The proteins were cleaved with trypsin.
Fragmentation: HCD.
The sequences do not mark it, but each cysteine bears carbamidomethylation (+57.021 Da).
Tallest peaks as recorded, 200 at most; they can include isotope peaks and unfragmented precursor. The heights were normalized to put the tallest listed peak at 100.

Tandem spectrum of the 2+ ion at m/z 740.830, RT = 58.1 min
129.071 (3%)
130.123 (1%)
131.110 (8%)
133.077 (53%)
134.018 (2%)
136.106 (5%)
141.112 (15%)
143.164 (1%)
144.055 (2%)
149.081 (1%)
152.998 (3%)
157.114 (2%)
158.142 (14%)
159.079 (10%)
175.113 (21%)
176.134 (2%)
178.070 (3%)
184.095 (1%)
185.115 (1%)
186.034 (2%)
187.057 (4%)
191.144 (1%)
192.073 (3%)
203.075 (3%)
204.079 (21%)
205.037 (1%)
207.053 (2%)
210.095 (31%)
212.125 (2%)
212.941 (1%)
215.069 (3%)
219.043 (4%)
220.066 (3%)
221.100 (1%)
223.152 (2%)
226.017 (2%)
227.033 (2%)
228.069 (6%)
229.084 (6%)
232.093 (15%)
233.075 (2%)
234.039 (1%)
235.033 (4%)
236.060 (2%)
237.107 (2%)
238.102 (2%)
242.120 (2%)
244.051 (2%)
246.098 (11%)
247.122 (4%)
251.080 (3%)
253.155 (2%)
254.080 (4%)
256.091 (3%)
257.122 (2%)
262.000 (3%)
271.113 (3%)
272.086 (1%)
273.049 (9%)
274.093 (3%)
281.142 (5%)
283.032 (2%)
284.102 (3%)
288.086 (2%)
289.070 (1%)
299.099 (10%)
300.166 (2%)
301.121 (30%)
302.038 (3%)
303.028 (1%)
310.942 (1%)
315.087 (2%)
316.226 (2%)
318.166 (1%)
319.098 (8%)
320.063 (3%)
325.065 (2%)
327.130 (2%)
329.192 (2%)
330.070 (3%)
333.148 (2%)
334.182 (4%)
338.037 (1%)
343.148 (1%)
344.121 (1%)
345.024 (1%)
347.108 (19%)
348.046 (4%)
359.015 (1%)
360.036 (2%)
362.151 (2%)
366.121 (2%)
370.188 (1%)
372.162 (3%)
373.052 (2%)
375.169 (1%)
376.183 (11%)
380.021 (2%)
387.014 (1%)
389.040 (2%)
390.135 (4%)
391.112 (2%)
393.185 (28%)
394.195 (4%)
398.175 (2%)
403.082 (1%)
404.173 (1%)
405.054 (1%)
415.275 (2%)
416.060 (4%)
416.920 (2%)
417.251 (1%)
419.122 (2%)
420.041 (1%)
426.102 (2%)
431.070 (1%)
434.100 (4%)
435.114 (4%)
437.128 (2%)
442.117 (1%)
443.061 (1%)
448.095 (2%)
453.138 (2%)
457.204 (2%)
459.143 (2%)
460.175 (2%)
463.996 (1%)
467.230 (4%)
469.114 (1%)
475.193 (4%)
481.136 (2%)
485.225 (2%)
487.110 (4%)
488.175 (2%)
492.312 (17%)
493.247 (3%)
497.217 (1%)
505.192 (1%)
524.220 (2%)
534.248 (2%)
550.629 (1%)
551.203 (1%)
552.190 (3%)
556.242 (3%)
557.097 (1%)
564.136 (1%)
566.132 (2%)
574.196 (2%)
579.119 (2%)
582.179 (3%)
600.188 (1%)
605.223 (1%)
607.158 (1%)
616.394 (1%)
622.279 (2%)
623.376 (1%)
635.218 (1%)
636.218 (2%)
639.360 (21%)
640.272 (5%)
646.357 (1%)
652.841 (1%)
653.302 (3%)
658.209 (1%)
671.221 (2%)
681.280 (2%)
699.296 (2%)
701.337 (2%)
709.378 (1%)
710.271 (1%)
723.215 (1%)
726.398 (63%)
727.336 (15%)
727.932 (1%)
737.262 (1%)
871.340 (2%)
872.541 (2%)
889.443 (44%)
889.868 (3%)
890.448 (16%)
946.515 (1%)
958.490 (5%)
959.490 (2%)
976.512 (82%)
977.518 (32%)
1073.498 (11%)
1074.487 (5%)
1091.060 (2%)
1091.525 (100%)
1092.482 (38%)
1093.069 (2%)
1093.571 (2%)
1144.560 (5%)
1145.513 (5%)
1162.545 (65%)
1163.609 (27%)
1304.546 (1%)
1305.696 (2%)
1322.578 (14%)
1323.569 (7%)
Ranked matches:
#1 GTCADSYSFVFAR: 99%
Modifications: only the fixed ones
Formula: C65H93N17O21S
Calculated mass: 1479.6453 Da
Explained intensity: 45%
Cleavages seen: 9 of 12
Interpreted peaks: 159.079 b2; 175.113 y1; 319.098 b3; 362.151 a4; 376.183 y3-NH3; 390.135 b4; 398.175 int. YSF; 492.312 y4; 574.196 b6-H2O; 639.360 y5; 653.302 y11-NH3++; 709.378 y6-NH3; 726.398 y6; 737.262 b7-H2O; 889.443 y7; 890.448 y7 M+1; 958.490 y8-H2O; 959.490 y8-H2O M+1; 976.512 y8; 977.518 y8 M+1; 1073.498 y9-H2O; 1074.487 y9-NH3; 1091.525 y9; 1144.560 y10-H2O; 1145.513 y10-NH3; 1162.545 y10; 1304.546 y11-H2O; 1322.578 y11; 1323.569 y11 M+1